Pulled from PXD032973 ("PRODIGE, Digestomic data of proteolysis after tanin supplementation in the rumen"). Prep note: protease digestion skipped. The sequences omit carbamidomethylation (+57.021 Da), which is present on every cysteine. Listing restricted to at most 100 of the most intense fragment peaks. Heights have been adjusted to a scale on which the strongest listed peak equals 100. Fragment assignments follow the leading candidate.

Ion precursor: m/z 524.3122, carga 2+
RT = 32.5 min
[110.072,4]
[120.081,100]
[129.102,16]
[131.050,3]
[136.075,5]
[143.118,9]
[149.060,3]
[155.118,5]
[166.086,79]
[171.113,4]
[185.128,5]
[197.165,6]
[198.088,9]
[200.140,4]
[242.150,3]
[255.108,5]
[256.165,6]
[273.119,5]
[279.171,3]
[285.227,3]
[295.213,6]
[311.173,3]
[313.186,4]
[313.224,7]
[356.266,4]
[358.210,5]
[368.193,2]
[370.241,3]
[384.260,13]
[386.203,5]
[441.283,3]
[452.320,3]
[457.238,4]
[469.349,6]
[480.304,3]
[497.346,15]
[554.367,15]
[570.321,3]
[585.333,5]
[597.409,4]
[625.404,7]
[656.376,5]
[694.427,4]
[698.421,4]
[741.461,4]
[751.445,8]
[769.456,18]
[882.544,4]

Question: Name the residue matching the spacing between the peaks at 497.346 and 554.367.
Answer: The distance between the peaks is 57.021, which fits the residue mass of glycine (G), 57.021.

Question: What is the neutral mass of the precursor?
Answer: 1046.610 Da, where the mass equals 2 times (m/z − 1.00728).

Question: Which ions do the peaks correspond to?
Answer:
- 166.086: y1+ +F
- 279.171: y2+ +I
- 200.140: b2+ +KA
- 313.224: b3+ +L
- 384.260: b4+ +A
- 497.346: b5+ +L
- 554.367: b6+ +G
- 625.404: b7+ +A
- 769.456: b9+ +SG
- 882.544: b10+ +I
- 295.213: b3-H2O+
- 694.427: b8-H2O+
- 751.445: b9-H2O+
- 285.227: a3+
- 356.266: a4+
- 469.349: a5+
- 597.409: a7+
- 741.461: a9+
- 143.118: int LG-CO
- 171.113: int LG
- 185.128: int AL
- 242.150: int ALG
- 256.165: int ALA
- 273.119: int GASG
- 313.186: int ALGA
- 120.081: immonium F

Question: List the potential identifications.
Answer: {"KALALGASGIF": 0.99}